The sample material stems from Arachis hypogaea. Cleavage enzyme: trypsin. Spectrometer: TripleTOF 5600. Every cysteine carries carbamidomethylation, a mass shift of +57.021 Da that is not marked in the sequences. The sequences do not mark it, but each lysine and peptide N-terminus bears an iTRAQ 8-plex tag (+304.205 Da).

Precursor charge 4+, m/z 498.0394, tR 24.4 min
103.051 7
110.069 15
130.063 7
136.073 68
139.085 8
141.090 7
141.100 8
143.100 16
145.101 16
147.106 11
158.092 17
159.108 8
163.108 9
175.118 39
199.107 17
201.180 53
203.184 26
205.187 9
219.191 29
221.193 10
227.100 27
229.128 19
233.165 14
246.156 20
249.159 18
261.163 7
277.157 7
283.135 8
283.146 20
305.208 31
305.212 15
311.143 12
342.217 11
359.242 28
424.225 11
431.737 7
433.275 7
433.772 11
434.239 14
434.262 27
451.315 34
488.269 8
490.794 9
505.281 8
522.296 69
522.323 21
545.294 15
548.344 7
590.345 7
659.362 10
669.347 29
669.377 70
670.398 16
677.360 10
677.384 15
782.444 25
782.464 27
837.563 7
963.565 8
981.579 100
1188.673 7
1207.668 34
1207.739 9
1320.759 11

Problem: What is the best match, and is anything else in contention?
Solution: EKDPELFYLAR
Est. probability: 99%
Lower-ranked matches: n/a

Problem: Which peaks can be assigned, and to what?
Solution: imm(Y) 136.073, y1-NH3 158.092, y1 175.118, int. PE-CO 199.107, int. PE 227.100, y2-NH3 229.128, y2 246.156, whole tag 305.212, y3-NH3 342.217, y3 359.242, int. LFY 424.225, b1 434.262, y4-NH3 505.281, y4 522.296, y5 669.377, y6 782.464, b3-H2O 963.565, b3 981.579, b5 1207.668, b6 1320.759